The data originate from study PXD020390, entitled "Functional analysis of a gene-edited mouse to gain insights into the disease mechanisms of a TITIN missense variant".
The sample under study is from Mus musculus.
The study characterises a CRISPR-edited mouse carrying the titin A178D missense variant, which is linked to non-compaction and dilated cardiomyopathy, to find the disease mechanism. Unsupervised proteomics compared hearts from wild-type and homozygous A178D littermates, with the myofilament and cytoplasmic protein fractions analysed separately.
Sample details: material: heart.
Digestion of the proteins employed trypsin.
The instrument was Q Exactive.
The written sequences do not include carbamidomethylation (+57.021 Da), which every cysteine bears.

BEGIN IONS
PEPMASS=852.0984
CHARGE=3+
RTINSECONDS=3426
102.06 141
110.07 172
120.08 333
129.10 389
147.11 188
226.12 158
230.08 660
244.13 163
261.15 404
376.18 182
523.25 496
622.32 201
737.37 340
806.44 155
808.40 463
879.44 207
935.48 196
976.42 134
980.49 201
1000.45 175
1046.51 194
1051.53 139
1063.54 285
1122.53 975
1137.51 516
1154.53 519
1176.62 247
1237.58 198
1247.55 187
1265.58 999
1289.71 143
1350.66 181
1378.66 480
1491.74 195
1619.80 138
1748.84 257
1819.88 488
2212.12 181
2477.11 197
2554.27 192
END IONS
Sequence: N(deam)NIDKLEGDHQLIQEALVFDNK
ID confidence: tentative
Other contenders: NN(deam)IDKLEGDHQLIQEALVFDNK - tentative
The doubt is over which residue is modified.
Taxon: Mus musculus
Ions assigned (first sequence): 102.06 imm(E); 110.07 imm(H); 120.08 imm(F); 129.10 y1-H2O; 147.11 y1; 230.08 b2; 244.13 y2-NH3; 261.15 y2; 376.18 y3; 523.25 y4; 622.32 y5; 737.37 b13-H2O(2+); 806.44 y7; 935.48 y8; 1000.45 b9; 1046.51 y9-NH3; 1063.54 y9; 1137.51 b10; 1176.62 y10; 1237.58 a11; 1265.58 b11; 1289.71 y11; 1350.66 a12; 1378.66 b12; 1491.74 b13; 1619.80 b14; 1748.84 b15; 1819.88 b16; 2212.12 y19; 2554.27 prec